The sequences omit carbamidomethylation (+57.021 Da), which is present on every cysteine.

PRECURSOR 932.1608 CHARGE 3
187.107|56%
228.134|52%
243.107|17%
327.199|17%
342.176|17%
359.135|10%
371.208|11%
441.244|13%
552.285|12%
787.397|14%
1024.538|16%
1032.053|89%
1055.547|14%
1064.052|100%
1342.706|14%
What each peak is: {"y7": 787.397, "y20²⁺": 1064.052, "b2": 228.134, "b3": 327.199, "b4": 441.244, "y20-CH4SO²⁺": 1032.053, "y20-NH3²⁺": 1055.547, "b5-NH3": 552.285, "NQ internal": 243.107, "QVN internal": 342.176, "PGGM[Oxidation] internal": 359.135}
Peptide call: VQVNQVPGGM[Oxidation]ISNLANQLKEQGALNR
ID confidence: 60%
Other candidates: none close
Measured neutral mass: 2793.461 Da

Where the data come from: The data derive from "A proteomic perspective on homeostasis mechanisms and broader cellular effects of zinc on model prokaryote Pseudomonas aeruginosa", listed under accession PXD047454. The sample under study is from Pseudomonas aeruginosa PAO1. Conditions of this sample: material: cells; medium: M9 minimal medium; time: 16 h (mid-log phase). The proteins underwent trypsin digestion. Spectra from Q Exactive.